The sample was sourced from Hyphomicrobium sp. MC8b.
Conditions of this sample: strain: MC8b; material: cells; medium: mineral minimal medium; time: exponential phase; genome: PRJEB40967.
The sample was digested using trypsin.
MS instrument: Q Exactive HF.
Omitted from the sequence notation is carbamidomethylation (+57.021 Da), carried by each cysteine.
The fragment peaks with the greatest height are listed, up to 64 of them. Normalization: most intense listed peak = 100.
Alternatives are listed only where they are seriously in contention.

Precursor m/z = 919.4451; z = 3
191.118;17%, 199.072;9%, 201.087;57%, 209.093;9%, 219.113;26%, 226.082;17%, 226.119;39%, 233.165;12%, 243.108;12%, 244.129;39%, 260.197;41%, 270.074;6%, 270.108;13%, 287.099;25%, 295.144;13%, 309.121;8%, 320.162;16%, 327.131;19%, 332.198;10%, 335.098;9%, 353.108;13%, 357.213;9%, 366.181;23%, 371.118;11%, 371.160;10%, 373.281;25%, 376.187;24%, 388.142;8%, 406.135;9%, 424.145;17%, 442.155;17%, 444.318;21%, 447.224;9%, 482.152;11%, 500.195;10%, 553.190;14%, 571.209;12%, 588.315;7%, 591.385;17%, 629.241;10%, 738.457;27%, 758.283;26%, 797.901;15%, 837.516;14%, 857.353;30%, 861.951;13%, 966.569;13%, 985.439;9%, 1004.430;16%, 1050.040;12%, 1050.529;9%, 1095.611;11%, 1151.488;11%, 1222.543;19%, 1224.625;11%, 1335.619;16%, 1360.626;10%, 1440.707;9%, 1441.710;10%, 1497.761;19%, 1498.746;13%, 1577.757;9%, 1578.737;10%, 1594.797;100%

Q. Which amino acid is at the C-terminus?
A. Lysine, written K.

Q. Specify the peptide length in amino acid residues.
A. Peptide length = 25 residues.

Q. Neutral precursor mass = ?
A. Mass (neutral) 2755.313 Da, computed as (m/z − 1.00728) × 3.

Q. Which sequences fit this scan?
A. AENGDTAFLDKPGSEEEEVFFALLK
P(correct): 99%

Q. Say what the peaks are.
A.
| m/z | ion |
|---|---|
| 201.087 | b2 |
| 260.197 | y2 |
| 287.099 | int(NGD) |
| 320.162 | int(TAF) |
| 332.198 | int(AFL) |
| 357.213 | int(LDK) |
| 366.181 | int(FFA) |
| 373.281 | y3 |
| 376.187 | int(FLD) |
| 444.318 | y4 |
| 447.224 | int(AFLD) |
| 500.195 | int(PGSEE) |
| 591.385 | y5 |
| 629.241 | int(PGSEEE) |
| 738.457 | y6 |
| 797.901 | y14++ |
| 837.516 | y7 |
| 861.951 | y15++ |
| 966.569 | y8 |
| 1095.611 | y9 |
| 1440.707 | y12 |
| 1441.710 | y12 M+1 |
| 1497.761 | y13 |
| 1577.757 | y14-NH3 |
| 1594.797 | y14 |